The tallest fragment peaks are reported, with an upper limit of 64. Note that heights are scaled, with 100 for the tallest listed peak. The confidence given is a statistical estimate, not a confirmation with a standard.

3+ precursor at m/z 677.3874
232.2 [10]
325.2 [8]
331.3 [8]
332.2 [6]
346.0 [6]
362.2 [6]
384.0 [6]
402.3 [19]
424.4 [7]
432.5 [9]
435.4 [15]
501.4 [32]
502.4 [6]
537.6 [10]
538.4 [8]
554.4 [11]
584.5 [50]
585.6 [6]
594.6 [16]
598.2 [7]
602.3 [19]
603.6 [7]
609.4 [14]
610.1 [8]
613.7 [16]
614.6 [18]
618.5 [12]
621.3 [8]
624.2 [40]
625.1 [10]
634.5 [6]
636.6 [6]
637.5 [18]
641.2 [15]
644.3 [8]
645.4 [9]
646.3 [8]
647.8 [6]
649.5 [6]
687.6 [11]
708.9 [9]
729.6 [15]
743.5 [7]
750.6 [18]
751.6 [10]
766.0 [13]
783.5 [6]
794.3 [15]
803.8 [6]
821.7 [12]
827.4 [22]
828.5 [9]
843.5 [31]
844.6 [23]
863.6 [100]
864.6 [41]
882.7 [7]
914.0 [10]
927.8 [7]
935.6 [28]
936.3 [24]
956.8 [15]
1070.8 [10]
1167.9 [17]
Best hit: TIRHELLPNLNDLVAVGR
Match confidence: 0.99
Calculated monoisotopic mass: 2029.1433 Da
Stretches of unproven order: T1-R3, H4-E5, G17-R18
Annotation: 232.2 -> y2 | 331.3 -> y3 | 402.3 -> y4 | 501.4 -> y5 | 614.6 -> y6 | 729.6 -> y7 | 843.5 -> y8 | 956.8 -> y9 | 1070.8 -> y10 | 1167.9 -> y11 | 584.5 -> y11++ | 641.2 -> y12++ | 554.4 -> y15+++ | 637.5 -> b5 | 750.6 -> b6 | 863.6 -> b7 | 432.5 -> b7++ | 594.6 -> b10++ | 708.9 -> b12++ | 821.7 -> y15-H2O++ | 502.4 -> y5 iso1 | 751.6 -> b6 iso1 | 864.6 -> b7 iso1

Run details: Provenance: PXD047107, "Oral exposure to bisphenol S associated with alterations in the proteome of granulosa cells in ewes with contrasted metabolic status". The sample originates from Ovis aries. Sample conditions: strain: Ile-de-France; material: granulosa cells from preovulatory follicles; fraction: gel band 3. Digestion protease: trypsin. Instrument for these spectra: LTQ Orbitrap Velos. Fragment masses are of low resolution, good to about 0.5 m/z.